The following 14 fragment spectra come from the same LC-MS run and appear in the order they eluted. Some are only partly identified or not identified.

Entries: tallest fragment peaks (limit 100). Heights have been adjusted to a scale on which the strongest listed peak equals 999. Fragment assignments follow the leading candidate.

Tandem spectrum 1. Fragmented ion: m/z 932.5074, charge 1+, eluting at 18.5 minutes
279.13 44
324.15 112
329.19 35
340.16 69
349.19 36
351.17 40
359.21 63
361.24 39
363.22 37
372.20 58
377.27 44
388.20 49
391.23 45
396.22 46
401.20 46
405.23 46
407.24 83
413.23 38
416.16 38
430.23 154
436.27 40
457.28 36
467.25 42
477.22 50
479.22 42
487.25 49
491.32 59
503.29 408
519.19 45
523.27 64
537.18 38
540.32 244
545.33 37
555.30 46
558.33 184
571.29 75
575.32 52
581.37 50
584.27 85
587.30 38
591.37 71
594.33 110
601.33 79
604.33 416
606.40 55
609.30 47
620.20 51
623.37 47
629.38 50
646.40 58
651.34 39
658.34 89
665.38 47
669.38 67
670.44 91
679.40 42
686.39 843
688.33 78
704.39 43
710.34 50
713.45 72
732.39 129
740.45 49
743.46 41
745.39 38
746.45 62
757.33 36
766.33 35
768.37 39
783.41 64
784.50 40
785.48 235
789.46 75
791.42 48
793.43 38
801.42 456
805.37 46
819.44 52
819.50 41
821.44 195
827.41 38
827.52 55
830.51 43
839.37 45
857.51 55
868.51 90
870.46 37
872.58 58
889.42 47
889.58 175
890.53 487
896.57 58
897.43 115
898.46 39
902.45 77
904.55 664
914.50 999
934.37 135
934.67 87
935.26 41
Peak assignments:
mz,ion
503.29,y4
604.33,y5
732.39,y6
819.44,y7
329.19,b3
430.23,b4
558.33,b5
686.39,b6
801.42,b7
587.30,y5-17
540.32,b5-18
669.38,b6-17
783.41,b7-18
914.50,p-18
Call: LSQTKQDI
ID confidence: 95%
Monoisotopic mass: 931.4975 Da | Intensity explained: 40% | Bonds covered: 7 of 7 | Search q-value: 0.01 | Protein match: Laminin subunit beta-3 (LAMB3, Q13751)

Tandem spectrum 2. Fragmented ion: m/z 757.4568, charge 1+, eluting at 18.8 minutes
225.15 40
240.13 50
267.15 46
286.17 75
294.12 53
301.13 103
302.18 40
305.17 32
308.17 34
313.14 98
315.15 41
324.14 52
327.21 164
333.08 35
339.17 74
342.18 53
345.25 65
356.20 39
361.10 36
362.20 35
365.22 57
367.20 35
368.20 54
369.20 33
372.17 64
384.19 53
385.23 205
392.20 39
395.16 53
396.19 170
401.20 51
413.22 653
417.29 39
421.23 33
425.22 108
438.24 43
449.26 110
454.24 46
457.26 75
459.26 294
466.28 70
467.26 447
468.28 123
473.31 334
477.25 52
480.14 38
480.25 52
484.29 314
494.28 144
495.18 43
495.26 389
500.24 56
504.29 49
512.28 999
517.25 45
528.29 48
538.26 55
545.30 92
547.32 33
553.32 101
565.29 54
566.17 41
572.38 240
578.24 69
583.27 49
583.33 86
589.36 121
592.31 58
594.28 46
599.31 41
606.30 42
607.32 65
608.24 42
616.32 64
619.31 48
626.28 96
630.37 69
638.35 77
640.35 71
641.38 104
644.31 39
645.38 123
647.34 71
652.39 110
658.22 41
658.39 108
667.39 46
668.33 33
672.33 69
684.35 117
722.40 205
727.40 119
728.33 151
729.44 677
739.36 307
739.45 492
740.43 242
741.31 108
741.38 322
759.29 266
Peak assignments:
mz,ion
345.25,y3
473.31,y5
572.38,y6
342.18,b4
413.22,b5
512.28,b6
640.35,b7
396.19,b5-17
494.28,b6-18
495.26,b6-17
385.23,a5
484.29,a6
739.45,p-18
740.43,p-17
327.21,VGAV internal
356.20,QVGA internal
Call: GQVGAVKV
ID confidence: 95%
Monoisotopic mass: 756.4494 Da | Intensity explained: 38% | Bonds covered: 6 of 7 | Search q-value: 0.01 | Protein match: Histone deacetylase 9 (HDAC9, Q9UKV0)

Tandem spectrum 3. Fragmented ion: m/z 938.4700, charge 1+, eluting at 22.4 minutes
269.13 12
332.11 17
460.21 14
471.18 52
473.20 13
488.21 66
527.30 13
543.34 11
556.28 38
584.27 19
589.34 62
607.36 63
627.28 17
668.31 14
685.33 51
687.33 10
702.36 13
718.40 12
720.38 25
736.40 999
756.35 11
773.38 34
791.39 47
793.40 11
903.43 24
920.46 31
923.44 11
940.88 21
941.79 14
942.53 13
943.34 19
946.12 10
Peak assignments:
mz,ion
607.36,y5
736.40,y6
332.11,b3
488.21,b4
773.38,b7
718.40,y6-18
471.18,b4-17
584.27,b5-17
756.35,b7-17
460.21,a4
920.46,p-18
Call: SDERLTAF
ID confidence: 95%
Monoisotopic mass: 937.4505 Da | Intensity explained: 75% | Bonds covered: 4 of 7 | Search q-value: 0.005 | Protein match: NADH dehydrogenase [ubiquinone] 1 beta subcomplex subunit 1 (NDUFB1, O75438)

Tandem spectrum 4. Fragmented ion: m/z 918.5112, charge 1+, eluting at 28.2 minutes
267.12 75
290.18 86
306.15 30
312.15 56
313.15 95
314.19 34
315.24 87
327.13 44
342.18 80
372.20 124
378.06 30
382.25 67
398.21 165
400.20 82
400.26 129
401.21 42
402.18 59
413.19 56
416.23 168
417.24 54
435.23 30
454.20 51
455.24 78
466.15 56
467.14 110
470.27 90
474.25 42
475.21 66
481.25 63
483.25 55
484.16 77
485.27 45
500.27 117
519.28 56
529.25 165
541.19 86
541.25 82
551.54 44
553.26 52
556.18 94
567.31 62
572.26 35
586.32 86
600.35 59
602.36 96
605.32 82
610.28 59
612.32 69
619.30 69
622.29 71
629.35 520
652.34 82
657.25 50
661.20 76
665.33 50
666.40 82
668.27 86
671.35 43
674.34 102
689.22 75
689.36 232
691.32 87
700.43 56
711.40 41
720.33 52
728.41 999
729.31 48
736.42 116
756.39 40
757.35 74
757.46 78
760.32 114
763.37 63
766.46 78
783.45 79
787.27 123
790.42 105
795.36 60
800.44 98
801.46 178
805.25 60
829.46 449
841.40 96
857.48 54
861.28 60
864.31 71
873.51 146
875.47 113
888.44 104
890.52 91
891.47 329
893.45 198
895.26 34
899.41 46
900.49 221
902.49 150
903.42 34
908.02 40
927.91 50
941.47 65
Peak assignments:
mz,ion
290.18,y3
689.36,y7
790.42,y8
416.23,b3
629.35,b6
728.41,b7
829.46,b8
485.27,y6-18
671.35,y7-18
455.24,b4-18
612.32,b6-17
711.40,b7-17
700.43,a7
801.46,a8
900.49,p-18
400.20,WGGV internal
402.18,TWGG internal
401.21,WGGV internal M+1
Call: KTWGGVVTA
ID confidence: 95%
Monoisotopic mass: 917.4971 Da | Intensity explained: 35% | Bonds covered: 6 of 8 | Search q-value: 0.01 | Protein match: Sodium-coupled neutral amino acid transporter 7 (SLC38A7, Q9NVC3)

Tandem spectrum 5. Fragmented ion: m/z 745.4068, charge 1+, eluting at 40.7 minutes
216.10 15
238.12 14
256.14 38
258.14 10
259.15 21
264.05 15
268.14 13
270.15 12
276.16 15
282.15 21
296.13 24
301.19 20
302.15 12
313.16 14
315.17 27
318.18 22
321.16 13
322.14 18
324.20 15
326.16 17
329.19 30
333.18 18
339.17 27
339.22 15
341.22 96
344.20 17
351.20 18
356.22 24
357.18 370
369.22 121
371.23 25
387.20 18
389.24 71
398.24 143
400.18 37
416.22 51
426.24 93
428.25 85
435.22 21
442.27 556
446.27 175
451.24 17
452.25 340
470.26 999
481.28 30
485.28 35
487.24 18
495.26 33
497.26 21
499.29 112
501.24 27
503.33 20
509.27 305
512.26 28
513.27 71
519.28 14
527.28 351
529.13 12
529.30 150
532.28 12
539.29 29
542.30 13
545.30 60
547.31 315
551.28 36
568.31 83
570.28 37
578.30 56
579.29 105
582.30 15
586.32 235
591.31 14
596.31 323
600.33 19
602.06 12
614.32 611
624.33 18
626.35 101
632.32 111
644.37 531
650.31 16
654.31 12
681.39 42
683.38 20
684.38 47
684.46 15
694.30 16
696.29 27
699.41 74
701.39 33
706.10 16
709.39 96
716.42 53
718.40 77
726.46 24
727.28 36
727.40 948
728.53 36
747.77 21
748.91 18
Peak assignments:
mz,ion
276.16,y3
389.24,y4
446.27,y5
547.31,y6
644.37,y7
357.18,b4
470.26,b5
527.28,b6
614.32,b7
258.14,y3-18
371.23,y4-18
428.25,y5-18
529.30,y6-18
626.35,y7-18
339.17,b4-18
452.25,b5-18
509.27,b6-18
596.31,b7-18
329.19,a4
442.27,a5
499.29,a6
586.32,a7
727.40,p-18
238.12,PTG-18 internal
256.14,PTG internal
315.17,GLGS internal
369.22,PTGL internal
426.24,PTGLG internal
513.27,PTGLGS internal
Call: TPTGLGSL
ID confidence: 98%
Monoisotopic mass: 744.4018 Da | Intensity explained: 76% | Bonds covered: 7 of 7 | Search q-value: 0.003 | Protein match: KN motif and ankyrin repeat domain-containing protein 2 (KANK2, Q63ZY3)

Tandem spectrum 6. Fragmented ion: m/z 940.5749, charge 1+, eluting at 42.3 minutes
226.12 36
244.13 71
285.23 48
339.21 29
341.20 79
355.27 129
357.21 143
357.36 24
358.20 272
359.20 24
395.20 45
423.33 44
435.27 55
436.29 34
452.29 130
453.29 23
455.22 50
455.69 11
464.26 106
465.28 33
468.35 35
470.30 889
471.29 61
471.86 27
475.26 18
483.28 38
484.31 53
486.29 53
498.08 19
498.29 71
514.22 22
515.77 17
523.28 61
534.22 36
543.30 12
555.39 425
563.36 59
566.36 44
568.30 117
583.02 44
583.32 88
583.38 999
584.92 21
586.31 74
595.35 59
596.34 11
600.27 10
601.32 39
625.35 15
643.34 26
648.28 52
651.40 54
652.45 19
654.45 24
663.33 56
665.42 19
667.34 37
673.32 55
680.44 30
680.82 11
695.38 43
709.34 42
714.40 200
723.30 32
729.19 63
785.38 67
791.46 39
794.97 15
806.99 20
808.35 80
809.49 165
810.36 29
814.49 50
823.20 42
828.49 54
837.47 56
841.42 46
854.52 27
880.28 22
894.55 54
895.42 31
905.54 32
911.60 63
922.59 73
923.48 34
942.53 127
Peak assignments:
mz,ion
358.20,y3
471.29,y4
586.31,y5
714.40,y6
355.27,b3
470.30,b4
583.38,b5
680.44,b6
809.49,b7
568.30,y5-18
452.29,b4-18
453.29,b4-17
566.36,b5-17
791.46,b7-18
555.39,a5
652.45,a6
922.59,p-18
244.13,KD internal
357.21,LKD internal
455.22,DLPE internal
359.20,y3 M+1
Call: LLKDLPEL
ID confidence: 95%
Monoisotopic mass: 939.5641 Da | Intensity explained: 59% | Bonds covered: 6 of 7 | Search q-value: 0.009 | Protein match: Programmed cell death protein 4 (PDCD4, Q53EL6)

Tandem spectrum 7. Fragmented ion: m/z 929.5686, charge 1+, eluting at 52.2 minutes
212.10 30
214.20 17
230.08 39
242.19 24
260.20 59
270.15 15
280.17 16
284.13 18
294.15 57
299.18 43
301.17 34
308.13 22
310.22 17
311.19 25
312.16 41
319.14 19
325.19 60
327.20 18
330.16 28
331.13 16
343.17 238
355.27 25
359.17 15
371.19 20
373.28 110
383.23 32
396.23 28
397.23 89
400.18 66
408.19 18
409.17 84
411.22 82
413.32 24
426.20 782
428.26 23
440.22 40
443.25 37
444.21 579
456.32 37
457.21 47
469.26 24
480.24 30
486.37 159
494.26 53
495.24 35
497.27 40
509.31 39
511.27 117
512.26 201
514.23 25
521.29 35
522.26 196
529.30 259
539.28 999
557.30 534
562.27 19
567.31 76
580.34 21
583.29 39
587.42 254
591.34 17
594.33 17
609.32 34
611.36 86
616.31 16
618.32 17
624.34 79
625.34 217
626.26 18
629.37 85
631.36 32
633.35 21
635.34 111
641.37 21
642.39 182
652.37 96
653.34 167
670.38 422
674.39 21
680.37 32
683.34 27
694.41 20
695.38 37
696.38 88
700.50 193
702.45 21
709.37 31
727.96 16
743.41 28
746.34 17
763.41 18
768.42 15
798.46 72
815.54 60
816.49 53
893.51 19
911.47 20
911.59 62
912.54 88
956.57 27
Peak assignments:
mz,ion
260.20,y2
373.28,y3
486.37,y4
587.42,y5
700.50,y6
343.17,b3
444.21,b4
557.30,b5
670.38,b6
242.19,y2-18
355.27,y3-18
426.20,b4-18
539.28,b5-18
652.37,b6-18
529.30,a5
642.39,a6
912.54,p-17
312.16,DIT-18 internal
330.16,DIT internal
443.25,DITL internal
456.32,TLLK internal
Call: NDITLLKL
ID confidence: 95%
Monoisotopic mass: 928.5593 Da | Intensity explained: 59% | Bonds covered: 5 of 7 | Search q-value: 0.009

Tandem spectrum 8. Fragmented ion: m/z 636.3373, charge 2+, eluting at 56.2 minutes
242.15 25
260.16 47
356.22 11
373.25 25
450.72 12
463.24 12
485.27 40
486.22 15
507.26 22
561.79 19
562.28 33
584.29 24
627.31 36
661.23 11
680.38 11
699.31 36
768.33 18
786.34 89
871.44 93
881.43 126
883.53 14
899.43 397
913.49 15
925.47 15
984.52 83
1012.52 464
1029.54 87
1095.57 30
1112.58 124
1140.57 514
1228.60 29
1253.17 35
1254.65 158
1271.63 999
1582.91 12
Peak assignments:
mz,ion
260.16,y2
373.25,y3
584.29,b5
699.31,b6
786.34,b7
899.43,b8
1012.52,b9
1140.57,b10
242.15,y2-18
356.22,y3-17
768.33,b7-18
881.43,b8-18
561.79,b10-18^2
562.28,b10-17^2
871.44,a8
984.52,a9
1112.58,a10
Call: SPYHVDSLLQL
ID confidence: 98%
Monoisotopic mass: 1270.6558 Da | Intensity explained: 58% | Bonds covered: 6 of 10 | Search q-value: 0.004 | Protein match: Ribosome quality control complex subunit TCF25 (TCF25, Q9BQ70)

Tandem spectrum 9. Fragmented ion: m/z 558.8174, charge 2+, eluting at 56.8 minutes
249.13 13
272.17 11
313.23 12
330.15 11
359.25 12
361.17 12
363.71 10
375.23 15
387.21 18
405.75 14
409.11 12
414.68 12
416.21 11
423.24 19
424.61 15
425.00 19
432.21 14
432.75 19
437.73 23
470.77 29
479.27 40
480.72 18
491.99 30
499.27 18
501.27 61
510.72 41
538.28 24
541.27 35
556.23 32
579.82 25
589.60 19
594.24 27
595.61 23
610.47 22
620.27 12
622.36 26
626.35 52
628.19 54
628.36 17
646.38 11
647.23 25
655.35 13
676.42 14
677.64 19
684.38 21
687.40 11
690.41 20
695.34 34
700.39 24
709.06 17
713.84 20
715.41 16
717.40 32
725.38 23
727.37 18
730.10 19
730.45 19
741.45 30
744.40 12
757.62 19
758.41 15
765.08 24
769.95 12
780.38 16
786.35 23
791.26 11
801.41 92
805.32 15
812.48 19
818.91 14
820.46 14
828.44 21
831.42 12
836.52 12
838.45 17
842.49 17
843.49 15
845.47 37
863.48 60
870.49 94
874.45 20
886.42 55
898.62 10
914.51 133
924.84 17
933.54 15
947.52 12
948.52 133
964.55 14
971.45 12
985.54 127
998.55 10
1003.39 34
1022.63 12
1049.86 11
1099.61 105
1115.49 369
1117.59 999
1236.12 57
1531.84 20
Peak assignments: none made
Call: no confident match

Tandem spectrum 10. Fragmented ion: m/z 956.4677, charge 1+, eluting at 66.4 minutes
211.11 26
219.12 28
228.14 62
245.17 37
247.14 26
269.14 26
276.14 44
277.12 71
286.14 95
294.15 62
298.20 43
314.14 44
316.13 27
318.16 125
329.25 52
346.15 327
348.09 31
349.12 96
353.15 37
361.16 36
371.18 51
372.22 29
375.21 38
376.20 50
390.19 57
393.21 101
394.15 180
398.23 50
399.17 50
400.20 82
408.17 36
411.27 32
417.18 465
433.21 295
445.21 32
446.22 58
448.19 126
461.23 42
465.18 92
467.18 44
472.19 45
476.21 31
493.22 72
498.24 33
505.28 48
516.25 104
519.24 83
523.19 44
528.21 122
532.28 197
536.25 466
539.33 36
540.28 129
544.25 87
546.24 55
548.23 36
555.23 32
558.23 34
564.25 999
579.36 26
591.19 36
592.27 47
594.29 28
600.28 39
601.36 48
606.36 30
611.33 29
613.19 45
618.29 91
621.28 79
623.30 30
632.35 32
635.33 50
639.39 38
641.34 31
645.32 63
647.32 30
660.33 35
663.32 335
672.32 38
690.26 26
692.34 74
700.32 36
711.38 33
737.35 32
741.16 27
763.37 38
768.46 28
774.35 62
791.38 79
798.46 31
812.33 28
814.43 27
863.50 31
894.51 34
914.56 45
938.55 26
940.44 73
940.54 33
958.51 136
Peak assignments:
mz,ion
294.15,y2
393.21,y3
540.28,y4
611.33,y5
346.15,b3
417.18,b4
564.25,b5
663.32,b6
791.38,b7
276.14,y2-18
594.29,y5-17
399.17,b4-18
546.24,b5-18
645.32,b6-18
774.35,b7-17
318.16,a3
536.25,a5
635.33,a6
763.37,a7
286.14,DVA internal
433.21,DVAF internal
Call: MDVAFVQF
ID confidence: 95%
Monoisotopic mass: 955.4473 Da | Intensity explained: 49% | Bonds covered: 5 of 7 | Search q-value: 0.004

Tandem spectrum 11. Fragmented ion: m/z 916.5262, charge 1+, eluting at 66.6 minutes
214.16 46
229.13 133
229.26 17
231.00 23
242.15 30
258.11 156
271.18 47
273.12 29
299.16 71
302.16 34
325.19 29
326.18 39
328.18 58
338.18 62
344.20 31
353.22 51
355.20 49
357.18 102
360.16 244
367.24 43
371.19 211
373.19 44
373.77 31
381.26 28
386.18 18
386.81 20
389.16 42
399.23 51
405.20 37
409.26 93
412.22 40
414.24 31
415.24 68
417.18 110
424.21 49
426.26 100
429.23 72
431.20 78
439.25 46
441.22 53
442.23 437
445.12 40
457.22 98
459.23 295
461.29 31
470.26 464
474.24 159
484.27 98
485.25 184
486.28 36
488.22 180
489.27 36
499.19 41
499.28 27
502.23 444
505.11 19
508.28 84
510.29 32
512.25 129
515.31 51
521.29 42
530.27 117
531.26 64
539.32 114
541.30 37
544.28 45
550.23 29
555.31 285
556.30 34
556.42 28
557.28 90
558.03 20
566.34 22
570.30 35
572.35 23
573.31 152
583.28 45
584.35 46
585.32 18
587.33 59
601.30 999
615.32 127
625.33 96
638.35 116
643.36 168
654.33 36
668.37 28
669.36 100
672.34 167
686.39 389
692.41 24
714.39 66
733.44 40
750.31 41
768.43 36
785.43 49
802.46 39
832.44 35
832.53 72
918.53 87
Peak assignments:
mz,ion
573.31,y6
686.39,y7
344.20,b3
459.23,b4
530.27,b5
601.30,b6
714.39,b7
785.43,b8
555.31,y6-18
441.22,b4-18
512.25,b5-18
583.28,b6-18
258.11,DAA internal
360.16,MLD internal
371.19,LDAA internal
431.20,MLDA internal
531.26,b5 M+1
Call: VMLDAALAL
ID confidence: 95%
Monoisotopic mass: 915.5099 Da | Intensity explained: 36% | Bonds covered: 7 of 8 | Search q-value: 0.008 | Protein match: Delta(3,5)-Delta(2,4)-dienoyl-CoA isomerase, mitochondrial (ECH1, Q13011)

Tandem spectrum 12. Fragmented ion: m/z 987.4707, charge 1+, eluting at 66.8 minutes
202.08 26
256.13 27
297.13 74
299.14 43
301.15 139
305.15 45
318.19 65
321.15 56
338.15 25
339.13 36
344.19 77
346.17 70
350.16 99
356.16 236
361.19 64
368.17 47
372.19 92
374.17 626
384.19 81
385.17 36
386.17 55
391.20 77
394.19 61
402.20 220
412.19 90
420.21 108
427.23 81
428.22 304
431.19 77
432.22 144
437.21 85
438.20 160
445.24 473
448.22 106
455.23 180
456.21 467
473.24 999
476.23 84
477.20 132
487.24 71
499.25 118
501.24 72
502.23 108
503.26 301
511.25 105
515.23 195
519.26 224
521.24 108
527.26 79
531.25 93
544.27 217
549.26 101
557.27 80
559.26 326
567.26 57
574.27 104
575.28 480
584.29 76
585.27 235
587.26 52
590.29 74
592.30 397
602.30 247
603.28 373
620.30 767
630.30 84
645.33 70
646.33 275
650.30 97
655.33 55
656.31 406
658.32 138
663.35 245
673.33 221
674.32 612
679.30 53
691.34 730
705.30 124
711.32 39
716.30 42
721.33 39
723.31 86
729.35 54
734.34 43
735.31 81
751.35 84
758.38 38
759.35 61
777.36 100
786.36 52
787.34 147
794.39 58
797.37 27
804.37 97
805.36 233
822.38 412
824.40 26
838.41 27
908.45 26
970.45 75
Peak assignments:
mz,ion
297.13,y2
368.17,y3
515.23,y4
374.17,b4
473.24,b5
620.30,b6
691.34,b7
822.38,b8
350.16,y3-18
711.32,y6-17
797.37,y7-18
356.16,b4-18
455.23,b5-18
456.21,b5-17
602.30,b6-18
603.28,b6-17
673.33,b7-18
674.32,b7-17
804.37,b8-18
805.36,b8-17
346.17,a4
445.24,a5
663.35,a7
794.39,a8
970.45,p-17
202.08,SN internal
301.15,SNV internal
318.19,VFA internal
361.19,NVF internal
402.20,TSNV internal
432.22,NVFA internal
448.22,SNVF internal
Call: ATSNVFAMF
ID confidence: 95%
Monoisotopic mass: 986.4532 Da | Intensity explained: 53% | Bonds covered: 5 of 8 | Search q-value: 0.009

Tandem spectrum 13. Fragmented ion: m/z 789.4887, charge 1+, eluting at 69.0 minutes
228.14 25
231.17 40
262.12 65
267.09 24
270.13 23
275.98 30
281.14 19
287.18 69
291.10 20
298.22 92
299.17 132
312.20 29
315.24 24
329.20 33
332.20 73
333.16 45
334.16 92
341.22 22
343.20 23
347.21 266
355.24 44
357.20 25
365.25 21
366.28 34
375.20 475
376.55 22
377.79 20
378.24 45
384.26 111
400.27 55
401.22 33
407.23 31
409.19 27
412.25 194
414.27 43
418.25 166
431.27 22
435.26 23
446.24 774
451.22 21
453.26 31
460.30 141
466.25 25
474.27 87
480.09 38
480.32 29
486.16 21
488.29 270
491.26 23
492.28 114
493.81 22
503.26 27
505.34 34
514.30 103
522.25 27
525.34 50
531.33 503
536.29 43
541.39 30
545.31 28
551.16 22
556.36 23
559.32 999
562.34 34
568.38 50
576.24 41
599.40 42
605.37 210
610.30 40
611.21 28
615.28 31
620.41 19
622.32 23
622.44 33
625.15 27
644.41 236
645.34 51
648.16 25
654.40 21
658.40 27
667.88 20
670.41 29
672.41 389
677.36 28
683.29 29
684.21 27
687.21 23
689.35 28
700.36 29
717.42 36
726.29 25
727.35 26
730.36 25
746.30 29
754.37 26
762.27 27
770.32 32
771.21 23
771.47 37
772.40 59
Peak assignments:
mz,ion
231.17,y2
378.24,y3
435.26,y4
492.28,y5
605.37,y6
355.24,b4
412.25,b5
559.32,b6
672.41,b7
654.40,b7-18
384.26,a5
531.33,a6
644.41,a7
771.47,p-18
228.14,IGG internal
262.12,GGF internal
341.22,IIGG internal
375.20,IGGF internal
Call: AIIGGFLV
ID confidence: 85%
Other possibilities: IAINFIV (5%)
More than one sequence is compatible with the scan.
Monoisotopic mass: 788.4796 Da | Intensity explained: 45% | Bonds covered: 6 of 7 | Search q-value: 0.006 | Protein match: Transmembrane protein 101 (TMEM101, Q96IK0)

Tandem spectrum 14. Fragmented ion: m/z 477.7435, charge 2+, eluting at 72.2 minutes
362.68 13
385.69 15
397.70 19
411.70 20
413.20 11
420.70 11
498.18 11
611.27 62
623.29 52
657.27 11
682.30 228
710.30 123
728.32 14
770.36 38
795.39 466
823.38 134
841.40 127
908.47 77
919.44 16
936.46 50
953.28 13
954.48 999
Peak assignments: none made
Call: no reliable match

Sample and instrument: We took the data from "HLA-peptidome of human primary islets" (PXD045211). Taxonomy: Homo sapiens. The study asks how interferon-alpha changes the HLA class I peptide repertoire presented by pancreatic beta cells, relevant to type 1 diabetes. This dataset holds the validation arm: HLA-I-bound peptides eluted from untreated primary human islet preparations from two non-diabetic donors, each injected twice. Sample conditions: material: pancreatic islets; clinical group: non-diabetic donor; treatment: none (untreated); extract: HLA class I-bound peptides (W6/32 immunoprecipitation). The peptides were not produced by a protease digestion step. MS instrument: timsTOF SCP.